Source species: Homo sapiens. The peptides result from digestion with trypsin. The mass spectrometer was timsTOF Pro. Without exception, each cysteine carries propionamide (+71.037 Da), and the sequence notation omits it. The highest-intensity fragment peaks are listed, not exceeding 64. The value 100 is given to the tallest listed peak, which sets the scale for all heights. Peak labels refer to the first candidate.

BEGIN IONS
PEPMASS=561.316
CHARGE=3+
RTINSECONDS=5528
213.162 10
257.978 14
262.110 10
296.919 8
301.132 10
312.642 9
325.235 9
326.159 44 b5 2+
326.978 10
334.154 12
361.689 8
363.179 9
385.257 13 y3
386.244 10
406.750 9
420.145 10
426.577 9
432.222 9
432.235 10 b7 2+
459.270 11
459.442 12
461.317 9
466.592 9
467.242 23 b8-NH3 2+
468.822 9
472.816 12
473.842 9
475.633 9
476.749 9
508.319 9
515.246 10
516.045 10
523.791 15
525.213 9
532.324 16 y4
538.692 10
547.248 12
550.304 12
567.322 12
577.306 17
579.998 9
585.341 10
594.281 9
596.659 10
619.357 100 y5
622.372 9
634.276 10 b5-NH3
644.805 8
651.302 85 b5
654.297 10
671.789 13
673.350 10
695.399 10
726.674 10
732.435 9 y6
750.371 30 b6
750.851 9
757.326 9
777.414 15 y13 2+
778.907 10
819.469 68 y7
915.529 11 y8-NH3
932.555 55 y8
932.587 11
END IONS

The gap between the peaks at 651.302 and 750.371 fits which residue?
The distance between the peaks is 99.069, which fits the residue mass of valine (V), 99.068.

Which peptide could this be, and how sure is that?
KPCNHVLSLSFPIR, probability 99%

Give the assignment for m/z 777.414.
What appears at m/z 777.414 is y13 2+, namely the last 13 residues (PCNHVLSLSFPIR), charge 2+.